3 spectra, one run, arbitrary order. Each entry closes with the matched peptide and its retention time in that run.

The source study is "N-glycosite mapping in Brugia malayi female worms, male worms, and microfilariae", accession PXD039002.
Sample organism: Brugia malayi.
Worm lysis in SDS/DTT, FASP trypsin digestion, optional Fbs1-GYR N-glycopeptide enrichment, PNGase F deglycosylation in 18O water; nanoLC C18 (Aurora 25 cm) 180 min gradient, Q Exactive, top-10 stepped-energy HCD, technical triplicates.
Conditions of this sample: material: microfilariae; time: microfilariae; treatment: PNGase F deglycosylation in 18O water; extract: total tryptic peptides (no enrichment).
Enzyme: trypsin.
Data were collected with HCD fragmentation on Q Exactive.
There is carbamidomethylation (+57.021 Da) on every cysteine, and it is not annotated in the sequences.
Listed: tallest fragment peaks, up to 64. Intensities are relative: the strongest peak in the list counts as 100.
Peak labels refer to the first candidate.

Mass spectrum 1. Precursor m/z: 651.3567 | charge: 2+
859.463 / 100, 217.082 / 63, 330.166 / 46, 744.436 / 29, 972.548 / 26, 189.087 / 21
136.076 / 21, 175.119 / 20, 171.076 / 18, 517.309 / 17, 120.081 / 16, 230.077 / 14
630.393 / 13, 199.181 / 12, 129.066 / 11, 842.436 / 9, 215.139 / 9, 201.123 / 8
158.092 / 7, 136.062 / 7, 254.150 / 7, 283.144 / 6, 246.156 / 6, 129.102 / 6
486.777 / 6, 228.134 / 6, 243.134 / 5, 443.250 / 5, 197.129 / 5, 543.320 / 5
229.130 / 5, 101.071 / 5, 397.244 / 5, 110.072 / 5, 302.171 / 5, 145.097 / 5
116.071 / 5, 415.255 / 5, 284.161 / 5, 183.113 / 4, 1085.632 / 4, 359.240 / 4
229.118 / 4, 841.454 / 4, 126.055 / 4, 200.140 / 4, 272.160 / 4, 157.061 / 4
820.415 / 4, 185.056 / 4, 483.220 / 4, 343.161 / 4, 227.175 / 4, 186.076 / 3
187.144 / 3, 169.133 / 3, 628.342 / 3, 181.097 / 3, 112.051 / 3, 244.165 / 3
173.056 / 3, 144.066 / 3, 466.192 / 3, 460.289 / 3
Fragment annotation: 175.12 = y1, 246.16 = y2, 359.24 = y3, 460.29 = y4, 517.31 = y5, 630.39 = y6, 744.44 = y7, 859.46 = y8, 972.55 = y9, 486.78 = y9(2+), 1085.63 = y10, 543.32 = y10(2+), 217.08 = b2, 330.17 = b3, 443.25 = b4, 158.09 = y1-NH3, 229.13 = y2-NH3, 841.45 = y8-H2O, 189.09 = a2, 302.17 = a3, 415.26 = a4, 187.14 = internal-TI-CO, 197.13 = internal-TI-H2O, 199.18 = internal-LI-CO, 200.14 = internal-NL-CO, 201.12 = internal-DL-CO, 215.14 = internal-TI, 227.18 = internal-LI, 228.13 = internal-NL, 229.12 = internal-DL, 230.08 = internal-N[Deamidated]N, 254.15 = internal-LGT-H2O, 272.16 = internal-LGT, 343.16 = internal-IN[Deamidated]N
Top candidate: TDLIN[Deamidated]NLGTIAR (confidence 98%)
Retention time: 73.0 min

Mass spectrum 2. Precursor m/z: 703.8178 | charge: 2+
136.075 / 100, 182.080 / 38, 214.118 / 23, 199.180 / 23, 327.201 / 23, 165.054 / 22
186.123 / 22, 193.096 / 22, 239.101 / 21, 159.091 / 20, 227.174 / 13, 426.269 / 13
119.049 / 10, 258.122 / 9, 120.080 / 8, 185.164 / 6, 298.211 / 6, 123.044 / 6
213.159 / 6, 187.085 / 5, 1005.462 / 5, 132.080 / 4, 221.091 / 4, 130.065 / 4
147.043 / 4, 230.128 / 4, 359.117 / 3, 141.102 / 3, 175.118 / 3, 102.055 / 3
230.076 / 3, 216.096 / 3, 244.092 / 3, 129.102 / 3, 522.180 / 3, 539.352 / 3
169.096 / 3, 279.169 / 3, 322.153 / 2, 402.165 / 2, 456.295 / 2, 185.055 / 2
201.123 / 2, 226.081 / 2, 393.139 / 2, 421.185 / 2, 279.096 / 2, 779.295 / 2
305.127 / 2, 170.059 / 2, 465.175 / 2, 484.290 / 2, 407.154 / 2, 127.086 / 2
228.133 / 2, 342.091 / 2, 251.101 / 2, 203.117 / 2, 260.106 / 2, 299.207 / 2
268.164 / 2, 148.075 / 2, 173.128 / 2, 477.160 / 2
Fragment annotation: 182.08 = y1, 239.10 = y2, 402.17 = y3, 227.17 = b2, 298.21 = b3, 484.29 = b4, 1005.46 = b8, 221.09 = y2-H2O, 199.18 = a2, 456.30 = a4, 216.10 = internal-NE-CO, 226.08 = internal-NE-H2O, 230.08 = internal-DN, 230.13 = internal-AW-CO, 244.09 = internal-NE, 251.10 = internal-YD-CO, 258.12 = internal-AW, 279.10 = internal-YD, 359.12 = internal-DNE, 393.14 = internal-YDN, 407.15 = internal-NEY, 421.19 = internal-AWY, 465.18 = internal-WYD, 522.18 = internal-YDNE, 102.06 = Imm-E, 136.08 = Imm-Y, 159.09 = Imm-W
Top candidate: LIAWYDNEYGY (confidence 99%)
Retention time: 100.7 min

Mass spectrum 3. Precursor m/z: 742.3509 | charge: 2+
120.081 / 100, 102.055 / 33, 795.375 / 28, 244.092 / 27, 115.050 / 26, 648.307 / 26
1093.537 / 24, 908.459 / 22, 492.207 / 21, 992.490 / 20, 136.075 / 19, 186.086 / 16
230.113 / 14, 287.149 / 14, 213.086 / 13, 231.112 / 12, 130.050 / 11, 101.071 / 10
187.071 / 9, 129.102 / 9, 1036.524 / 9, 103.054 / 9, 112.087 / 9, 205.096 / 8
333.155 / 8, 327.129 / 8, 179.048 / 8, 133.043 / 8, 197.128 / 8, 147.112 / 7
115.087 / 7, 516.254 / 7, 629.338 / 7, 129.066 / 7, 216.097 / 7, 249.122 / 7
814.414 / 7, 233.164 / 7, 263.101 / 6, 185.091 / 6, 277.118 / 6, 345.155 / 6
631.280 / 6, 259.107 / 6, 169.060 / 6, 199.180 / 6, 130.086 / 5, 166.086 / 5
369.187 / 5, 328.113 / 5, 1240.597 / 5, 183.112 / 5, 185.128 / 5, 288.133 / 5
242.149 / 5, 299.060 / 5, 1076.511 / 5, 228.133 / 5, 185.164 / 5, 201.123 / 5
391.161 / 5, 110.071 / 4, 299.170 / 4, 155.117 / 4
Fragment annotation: 166.09 = y1, 492.21 = y4, 648.31 = y5, 795.38 = y6, 908.46 = y7, 1036.52 = y8, 1093.54 = y9, 1240.60 = y10, 115.05 = b2, 244.09 = b3, 391.16 = b4, 992.49 = b9, 263.10 = y2-NH3, 631.28 = y5-NH3, 1076.51 = y9-NH3, 216.10 = a3, 169.06 = internal-GE-H2O, 185.09 = internal-PD-CO, 186.09 = internal-GQ, 187.07 = internal-GE, 205.10 = internal-FG, 213.09 = internal-PD, 242.15 = internal-QL, 249.12 = internal-EF-CO, 259.11 = internal-EF-H2O, 277.12 = internal-EF, 299.17 = internal-GQL, 327.13 = internal-PDN, 333.16 = internal-FGQ, 369.19 = internal-RPD, 516.25 = internal-FRPD, 101.07 = Imm-Q, 102.06 = Imm-E, 112.09 = Imm-R-NH3, 120.08 = Imm-F
Top candidate: GGEFGQLFRPDNF (confidence 99%)
Retention time: 93.8 min